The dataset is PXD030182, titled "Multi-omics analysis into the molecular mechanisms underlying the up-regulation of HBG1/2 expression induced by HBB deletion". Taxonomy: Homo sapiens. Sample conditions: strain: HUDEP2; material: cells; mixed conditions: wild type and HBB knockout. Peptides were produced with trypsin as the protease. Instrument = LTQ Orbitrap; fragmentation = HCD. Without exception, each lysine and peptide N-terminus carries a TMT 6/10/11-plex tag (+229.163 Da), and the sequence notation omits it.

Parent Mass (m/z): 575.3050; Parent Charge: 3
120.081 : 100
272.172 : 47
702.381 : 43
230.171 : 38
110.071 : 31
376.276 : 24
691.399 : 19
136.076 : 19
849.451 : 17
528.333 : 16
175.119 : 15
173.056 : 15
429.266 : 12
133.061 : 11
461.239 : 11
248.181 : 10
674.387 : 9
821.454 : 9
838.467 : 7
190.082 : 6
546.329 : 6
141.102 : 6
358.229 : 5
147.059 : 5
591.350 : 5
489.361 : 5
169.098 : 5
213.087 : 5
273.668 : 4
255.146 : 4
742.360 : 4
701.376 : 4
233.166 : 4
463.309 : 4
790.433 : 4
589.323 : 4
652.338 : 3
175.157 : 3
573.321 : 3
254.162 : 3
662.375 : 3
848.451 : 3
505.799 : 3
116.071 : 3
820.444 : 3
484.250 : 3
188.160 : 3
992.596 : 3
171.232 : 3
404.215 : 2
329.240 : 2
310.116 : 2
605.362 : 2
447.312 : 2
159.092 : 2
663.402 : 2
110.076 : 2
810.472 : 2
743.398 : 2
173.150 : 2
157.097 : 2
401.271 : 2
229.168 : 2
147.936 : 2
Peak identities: F immonium (120.081) | y2+ (272.172) | tag ion (230.171) | b4+ (691.399) | Y immonium (136.076) | b3+ (528.333) | y1+ (175.119) | b2+ (429.266) | b5+ (838.467) | int. PA-CO (141.102) | b1+ (358.229) | int. PA (169.098) | int. PD (213.087) | y2-NH3+ (255.146) | y6+ (652.338) | y2-H2O+ (254.162) | y4+ (484.250) | a4+ (663.402) | a5+ (810.472) | a2+ (401.271)
Rank 1: QAVYFFSPAPDPR, secure, 99%
Molecular formula: C79[13C]4H119N18[15N]O21
Mass error: -0.0 ppm
Share of listed intensity explained: 52%
Backbone bonds with an ion: 9 of 12
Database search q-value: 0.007
From protein: Protein arginine N-methyltransferase 7 (PRMT7, Q9NVM4)
Species: Homo sapiens
Neutral mass: 1722.893 Da
Stretches of unproven order: F6-S7, P8-A9, P10-D11